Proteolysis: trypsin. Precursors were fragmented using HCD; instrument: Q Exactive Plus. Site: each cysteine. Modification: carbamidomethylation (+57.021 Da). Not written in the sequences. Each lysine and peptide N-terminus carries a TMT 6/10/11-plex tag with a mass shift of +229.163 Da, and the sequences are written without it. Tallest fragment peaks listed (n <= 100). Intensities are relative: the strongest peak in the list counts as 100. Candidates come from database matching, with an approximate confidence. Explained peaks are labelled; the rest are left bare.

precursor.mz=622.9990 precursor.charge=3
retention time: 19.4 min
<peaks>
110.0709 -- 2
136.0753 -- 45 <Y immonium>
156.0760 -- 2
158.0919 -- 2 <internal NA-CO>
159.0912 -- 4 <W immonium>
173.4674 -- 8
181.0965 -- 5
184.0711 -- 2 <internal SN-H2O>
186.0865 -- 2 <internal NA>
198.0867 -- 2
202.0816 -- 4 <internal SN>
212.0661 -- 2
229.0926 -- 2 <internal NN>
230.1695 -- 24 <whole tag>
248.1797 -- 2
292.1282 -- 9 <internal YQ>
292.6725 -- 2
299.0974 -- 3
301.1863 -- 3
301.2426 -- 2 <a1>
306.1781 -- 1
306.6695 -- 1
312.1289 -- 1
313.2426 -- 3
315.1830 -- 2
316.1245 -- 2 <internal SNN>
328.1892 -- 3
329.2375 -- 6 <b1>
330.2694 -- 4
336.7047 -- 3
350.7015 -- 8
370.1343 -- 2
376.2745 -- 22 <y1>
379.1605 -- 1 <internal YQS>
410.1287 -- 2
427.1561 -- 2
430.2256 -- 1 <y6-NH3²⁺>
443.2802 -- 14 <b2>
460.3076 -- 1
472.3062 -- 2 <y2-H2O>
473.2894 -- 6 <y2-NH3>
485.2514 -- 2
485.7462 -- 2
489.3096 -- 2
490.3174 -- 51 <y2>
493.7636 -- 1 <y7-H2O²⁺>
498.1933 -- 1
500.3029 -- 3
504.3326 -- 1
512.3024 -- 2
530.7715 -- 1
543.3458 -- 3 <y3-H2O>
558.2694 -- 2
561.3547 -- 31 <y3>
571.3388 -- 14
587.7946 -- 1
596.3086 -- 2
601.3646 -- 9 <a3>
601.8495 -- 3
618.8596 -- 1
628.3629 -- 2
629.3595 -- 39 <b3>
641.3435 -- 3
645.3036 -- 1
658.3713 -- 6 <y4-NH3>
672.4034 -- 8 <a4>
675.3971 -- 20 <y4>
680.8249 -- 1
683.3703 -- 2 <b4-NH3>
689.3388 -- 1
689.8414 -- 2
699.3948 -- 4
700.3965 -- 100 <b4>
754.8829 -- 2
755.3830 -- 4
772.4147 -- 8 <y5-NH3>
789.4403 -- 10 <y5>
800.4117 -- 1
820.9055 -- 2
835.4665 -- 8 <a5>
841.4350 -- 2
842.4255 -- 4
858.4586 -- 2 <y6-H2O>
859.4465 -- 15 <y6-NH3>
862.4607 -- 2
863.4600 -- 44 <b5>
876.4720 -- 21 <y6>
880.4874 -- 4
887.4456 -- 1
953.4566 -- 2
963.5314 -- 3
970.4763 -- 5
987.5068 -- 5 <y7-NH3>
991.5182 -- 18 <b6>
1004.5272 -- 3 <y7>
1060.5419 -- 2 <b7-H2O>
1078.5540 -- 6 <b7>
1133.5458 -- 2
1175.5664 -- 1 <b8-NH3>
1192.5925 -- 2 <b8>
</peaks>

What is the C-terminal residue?
It is lysine (K).

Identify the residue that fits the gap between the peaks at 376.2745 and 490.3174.
Between the peaks lies a gap of 114.0429, matching asparagine (N), for which the residue mass is 114.0429.

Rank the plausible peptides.
VNWAYQSNNANK
Certainty: 99%

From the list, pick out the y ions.
y1, y2, y3, y4, y5, y6 and y7.

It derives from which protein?
Putative polyadenylated RNA protein (CTHT_0071140, G0SFK3, Chaetomium thermophilum), residues 165 to 176.